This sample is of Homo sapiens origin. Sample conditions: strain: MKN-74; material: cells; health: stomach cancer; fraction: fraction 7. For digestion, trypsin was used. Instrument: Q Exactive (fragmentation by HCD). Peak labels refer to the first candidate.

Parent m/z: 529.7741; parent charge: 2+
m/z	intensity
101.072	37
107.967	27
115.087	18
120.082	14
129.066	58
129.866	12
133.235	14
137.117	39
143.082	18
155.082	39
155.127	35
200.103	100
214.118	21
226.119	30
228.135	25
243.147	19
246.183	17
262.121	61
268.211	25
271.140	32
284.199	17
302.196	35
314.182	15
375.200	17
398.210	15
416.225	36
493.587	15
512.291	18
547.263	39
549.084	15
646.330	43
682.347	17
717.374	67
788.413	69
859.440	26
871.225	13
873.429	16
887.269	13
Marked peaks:
* 200.103 = b3
* 788.413 = y8
* 717.374 = y7
* 129.066 = b2
* 646.330 = y6
* 547.263 = y5
* 137.117 = y1-H2O
* 101.072 = a2
* 416.225 = y4
* 155.127 = y1
* 271.140 = b4
* 859.440 = y9
* 214.118 = internal AAA
* 243.147 = a4
* 143.082 = internal AA
* 115.087 = internal AA-CO
* 512.291 = b7
* 398.210 = y4-H2O
Proposed peptide: GAAAAAVMSSSK(+8), secure, 99%
Elemental formula: C36[13C]6H75N11[15N]2O16S
Theoretical neutral mass: 1057.5317 Da
Mass error: +1.8 ppm
Matched intensity: 61%
Backbone bonds with an ion: 8 of 11